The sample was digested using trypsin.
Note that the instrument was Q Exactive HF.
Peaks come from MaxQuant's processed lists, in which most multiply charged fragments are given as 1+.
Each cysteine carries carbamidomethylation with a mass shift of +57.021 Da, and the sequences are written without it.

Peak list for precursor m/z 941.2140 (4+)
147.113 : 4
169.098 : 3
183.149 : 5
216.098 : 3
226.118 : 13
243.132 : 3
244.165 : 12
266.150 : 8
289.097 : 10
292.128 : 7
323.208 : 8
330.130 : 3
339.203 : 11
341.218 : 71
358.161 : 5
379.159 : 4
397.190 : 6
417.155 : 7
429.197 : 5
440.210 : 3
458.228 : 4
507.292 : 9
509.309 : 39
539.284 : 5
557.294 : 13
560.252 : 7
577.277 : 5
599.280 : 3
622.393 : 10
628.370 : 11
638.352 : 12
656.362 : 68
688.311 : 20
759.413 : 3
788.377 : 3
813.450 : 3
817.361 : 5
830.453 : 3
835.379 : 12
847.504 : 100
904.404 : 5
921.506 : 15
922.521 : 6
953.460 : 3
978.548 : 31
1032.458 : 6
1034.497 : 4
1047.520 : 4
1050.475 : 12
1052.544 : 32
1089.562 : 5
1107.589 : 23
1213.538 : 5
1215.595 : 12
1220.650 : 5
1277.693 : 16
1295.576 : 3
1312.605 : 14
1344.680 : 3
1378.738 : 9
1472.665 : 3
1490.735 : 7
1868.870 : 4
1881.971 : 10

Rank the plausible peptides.
1. KAEEVVPPAMYQFSQYVCQQTGLEMPQLPAPPK (confident)

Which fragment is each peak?
ion	m/z
y8	847.504
y3	341.218
b6	656.362
y5	509.309
b10	1052.544
y9	978.548
y10	1107.589
internal PPAMYQ	688.311
y12	1277.693
b9	921.506
b5	557.294
internal PQ	226.118
b6-H2O	638.352
y2	244.165
a6	628.370
internal PQL	339.203
internal CQ	289.097
y6	622.393
internal PQLPA	507.292
y13	1378.738
internal PPA	266.150
y3-H2O	323.208
internal YQ	292.128
internal CQQ	417.155
internal PPAMY	560.252
b13	1490.735
internal PPAM	397.190
b5-H2O	539.284
internal EEV	358.161
internal AEEV	429.197
y1	147.113
b4	458.228
internal SQY	379.159
internal SQ	216.098
internal AEE	330.130
internal LE	243.132
internal PA	169.098
b4-H2O	440.210

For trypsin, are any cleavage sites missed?
1 skipped, after K1.

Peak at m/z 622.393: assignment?
m/z 622.393: y6, the last 6 residues (LPAPPK), charge 1+.

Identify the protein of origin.
MICOS complex subunit MIC13 (Micos13, G3HCJ0), residues 43 to 75.

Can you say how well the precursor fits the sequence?
Theoretical m/z = 941.2149, thus error = -0.9 ppm.